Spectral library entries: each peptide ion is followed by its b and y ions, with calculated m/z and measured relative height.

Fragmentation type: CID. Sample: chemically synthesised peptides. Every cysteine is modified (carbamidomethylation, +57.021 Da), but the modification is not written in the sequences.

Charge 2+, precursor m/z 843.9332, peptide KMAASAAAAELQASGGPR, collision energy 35
260.143/0.02 b2
272.172/0.04 y2
329.193/0.04 y3
331.180/0.04 b3
386.215/0.14 y4
387.202/0.05 b9^2
402.217/0.12 b4
473.247/0.27 y5
489.249/0.08 b5
493.257/0.01 y10^2
508.266/0.02 b11^2
544.284/0.37 y6
560.286/0.24 b6
564.294/0.01 y12^2
572.295/0.02 b12^2
631.323/0.41 b7
643.328/0.03 y14^2
651.330/0.01 b14^2
672.342/0.43 y7
702.360/0.51 b8
714.365/0.02 y16^2
773.397/0.34 b9
779.886/0.06 y17^2
785.426/0.52 y8
902.440/0.47 b10
914.469/0.70 y9
985.506/1.00 y10
1015.524/0.23 b11
1056.543/0.96 y11
1127.580/0.78 y12
1143.583/0.19 b12
1198.617/0.39 y13
1214.620/0.15 b13
1285.650/0.36 y14
1301.652/0.13 b14
1356.687/0.15 y15
1358.673/0.07 b15
1415.695/0.03 b16
1427.724/0.18 y16
1512.748/0.01 b17
1558.764/0.06 y17

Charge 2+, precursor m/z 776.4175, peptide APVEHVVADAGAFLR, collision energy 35
268.166/0.01 b3
288.203/0.01 y2
375.201/0.01 y7^2
397.208/0.05 b4
402.224/0.01 b8^2
435.271/0.04 y3
459.738/0.01 b9^2
460.253/0.01 y9^2
506.309/0.07 y4
534.267/0.15 b5
559.285/0.01 b12^2
563.330/0.11 y5
578.317/0.14 y11^2
632.820/0.01 b13^2
633.336/0.43 b6
634.367/0.58 y6
642.838/0.12 y12^2
689.362/0.01 b14^2
692.373/0.06 y13^2
732.404/0.26 b7
740.899/0.18 y14^2
749.394/0.22 y7
803.441/0.10 b8
820.431/0.42 y8
918.468/0.24 b9
919.500/1.00 y9
989.505/0.06 b10
1018.568/0.43 y10
1046.526/0.02 b11
1117.564/0.04 b12
1155.627/0.22 y11
1264.632/0.02 b13
1284.670/0.10 y12
1377.716/0.03 b14
1383.738/0.03 y13
1480.791/0.01 y14

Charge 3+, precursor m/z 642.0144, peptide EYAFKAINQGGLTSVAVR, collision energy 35
222.650/0.01 y4^2
266.166/0.01 y5^2
274.187/0.17 y2
293.113/0.02 b2
316.690/0.09 y6^2
320.160/0.01 b5^2
345.224/0.27 y3
364.150/0.03 b3
373.232/0.04 y7^2
401.743/0.01 y8^2
412.221/0.01 b7^2
444.293/0.30 y4
469.243/0.02 b8^2
494.283/0.10 y10^2
511.219/0.10 b4
531.325/0.49 y5
533.272/0.11 b9^2
551.304/0.34 y11^2
561.783/0.06 b10^2
590.293/0.11 b11^2
632.373/1.00 y6
643.365/0.01 y13^2
697.359/0.13 b13^2
707.412/0.12 y14^2
710.351/0.18 b6
740.875/0.05 b14^2
745.457/0.10 y7
780.946/0.10 y15^2
790.409/0.03 b15^2
802.478/0.14 y8
823.435/0.08 b7
825.928/0.16 b16^2
859.500/0.22 y9
875.462/0.04 b17^2
937.478/0.02 b8
987.558/0.01 y10
1065.536/0.01 b9
1101.601/0.01 y11
1179.579/0.01 b11

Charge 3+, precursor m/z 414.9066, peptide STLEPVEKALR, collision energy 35
175.119/0.03 y1
180.124/0.01 y3^2
189.087/0.12 b2
244.171/0.01 y4^2
288.203/0.02 y2
302.171/0.01 b3
308.692/0.01 y5^2
358.227/0.01 y6^2
359.240/0.01 y3
406.753/0.11 y7^2
431.214/0.01 b4
442.740/0.01 b8^2
471.274/0.18 y8^2
478.258/0.01 b9^2
487.335/0.01 y4
527.816/1.00 y9^2
528.266/0.49 b5
578.340/0.03 y10^2
616.378/0.01 y5
627.335/0.01 b6
715.446/0.01 y6
756.377/0.01 b7
812.499/0.01 y7

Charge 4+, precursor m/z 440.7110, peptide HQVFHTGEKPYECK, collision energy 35
133.566/0.01 b2^2
147.113/0.04 y1
154.075/0.01 y2^2
183.100/0.03 b3^2
217.112/0.01 b5^3
218.597/0.01 y3^2
256.634/0.01 b4^2
266.125/0.19 b2
275.471/0.01 y6^3
300.128/0.01 y4^2
307.143/0.44 y2
325.164/0.31 b5^2
337.492/0.03 y8^3
348.655/1.00 y5^2
355.514/0.04 b9^3
365.193/0.15 b3
371.174/0.05 y9^3
375.688/0.15 b6^2
387.865/0.05 b10^3
404.198/0.06 b7^2
412.702/0.10 y6^2
416.861/0.21 y10^3
436.186/0.03 y3
442.219/0.01 b11^3
465.884/0.02 y11^3
468.720/0.12 b8^2
477.223/0.04 y7^2
485.233/0.25 b12^3
498.906/0.15 y12^3
505.734/0.23 y8^2
512.262/0.32 b4
532.767/0.42 b9^2
541.593/0.10 y13^3
556.258/0.98 y9^2
581.294/0.03 b10^2
599.249/0.20 y4
624.788/0.13 y10^2
649.320/0.06 b5
662.825/0.01 b11^2
696.302/0.30 y5
698.322/0.08 y11^2
727.347/0.03 b12^2
747.856/0.01 y12^2
750.368/0.01 b6
807.362/0.01 b13^2
807.390/0.01 b7
811.885/0.01 y13^2
824.397/0.02 y6
936.432/0.02 b8
953.440/0.01 y7
1010.461/0.01 y8
1064.527/0.01 b9
1111.509/0.01 y9

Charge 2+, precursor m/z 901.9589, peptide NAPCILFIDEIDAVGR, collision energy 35
283.140/0.01 b3
331.209/0.01 y3
402.246/0.02 y4
437.717/0.01 y8^2
443.171/0.01 b4
494.259/0.01 y9^2
517.273/0.04 y5
556.255/0.02 b5
624.335/0.01 y11^2
630.357/0.02 y6
669.339/0.05 b6
759.400/0.03 y7
760.893/0.01 y13^2
809.419/1.00 y14^2
816.407/0.04 b7
844.937/0.04 y15^2
874.427/0.15 y8
929.491/0.04 b8
987.511/0.11 y9
1044.518/0.01 b9
1134.579/0.18 y10
1173.561/0.01 b10
1247.663/0.10 y11
1286.645/0.02 b11
1360.747/0.02 y12
1401.672/0.01 b12
1472.709/0.01 b13
1520.778/0.01 y13
1571.777/0.04 b14
1617.830/0.02 y14
1628.799/0.01 b15

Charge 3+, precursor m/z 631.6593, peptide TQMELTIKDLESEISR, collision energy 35
230.114/0.12 b2
262.151/0.04 y2
296.158/0.01 y5^2
361.154/0.04 b3
375.235/0.07 y3
417.222/0.03 y7^2
473.257/0.03 b8^2
490.197/0.07 b4
504.278/0.07 y4
530.771/0.09 b9^2
538.783/0.07 y9^2
587.313/0.10 b10^2
591.310/0.14 y5
595.325/0.11 y10^2
603.281/0.72 b5
645.849/0.10 y11^2
651.834/0.05 b11^2
695.350/0.07 b12^2
702.391/0.12 y12^2
704.328/0.04 b6
720.352/0.10 y6
759.871/0.03 b13^2
766.912/0.23 y13^2
816.413/0.04 b14^2
817.412/0.06 b7
832.432/1.00 y14^2
859.930/0.02 b15^2
896.461/0.02 y15^2
945.507/0.04 b8
948.463/0.05 y8
1060.534/0.01 b9
1076.558/0.01 y9
1173.618/0.01 b10
1189.642/0.01 y10
1290.690/0.01 y11
1302.661/0.01 b11